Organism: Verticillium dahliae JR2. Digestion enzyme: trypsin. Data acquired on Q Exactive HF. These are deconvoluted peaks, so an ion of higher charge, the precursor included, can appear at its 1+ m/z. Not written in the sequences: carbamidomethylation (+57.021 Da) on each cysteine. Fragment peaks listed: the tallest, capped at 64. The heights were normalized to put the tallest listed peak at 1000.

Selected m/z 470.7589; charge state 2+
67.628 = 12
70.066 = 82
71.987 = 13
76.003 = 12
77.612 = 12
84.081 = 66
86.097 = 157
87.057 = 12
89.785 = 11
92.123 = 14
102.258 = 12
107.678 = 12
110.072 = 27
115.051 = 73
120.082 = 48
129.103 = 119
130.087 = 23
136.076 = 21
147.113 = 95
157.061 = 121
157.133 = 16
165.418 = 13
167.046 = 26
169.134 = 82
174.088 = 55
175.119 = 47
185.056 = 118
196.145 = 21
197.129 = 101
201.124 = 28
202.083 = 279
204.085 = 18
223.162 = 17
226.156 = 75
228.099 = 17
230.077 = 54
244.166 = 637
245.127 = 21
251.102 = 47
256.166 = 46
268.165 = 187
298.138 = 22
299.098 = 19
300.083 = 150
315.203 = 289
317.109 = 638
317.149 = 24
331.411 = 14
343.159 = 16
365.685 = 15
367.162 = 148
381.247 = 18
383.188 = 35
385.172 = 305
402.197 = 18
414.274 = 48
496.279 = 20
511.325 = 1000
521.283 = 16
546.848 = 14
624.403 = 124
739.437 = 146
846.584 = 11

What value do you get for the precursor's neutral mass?
That works out to 939.503 Da: (m/z − 1.00728) × 2.

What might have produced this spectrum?
SNDIPVAPK
Probability correct: 99%
Runners-up: -

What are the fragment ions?
- 147.113: y1
- 244.166: y2
- 315.203: y3
- 414.274: y4
- 511.325: y5
- 256.166: y5++
- 624.403: y6
- 739.437: y7
- 202.083: b2
- 317.109: b3
- 129.103: y1-H2O
- 130.087: y1-NH3
- 226.156: y2-H2O
- 185.056: b2-NH3
- 299.098: b3-H2O
- 300.083: b3-NH3
- 174.088: a2
- 169.134: internal PV-CO
- 197.129: internal PV
- 230.077: internal ND
- 268.165: internal PVA
- 343.159: internal NDI
- 381.247: internal IPVA
- 70.066: Imm-P
- 84.081: Imm-K-NH3
- 86.097: Imm-L/I
- 87.057: Imm-N

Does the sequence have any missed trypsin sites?
No missed cleavages.

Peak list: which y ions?
y1, y2, y3, y4, y5, y6 and y7.

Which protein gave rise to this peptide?
Uncharacterized protein (BJF96_g1840, A0A2J8DXG3), residues 794 to 802.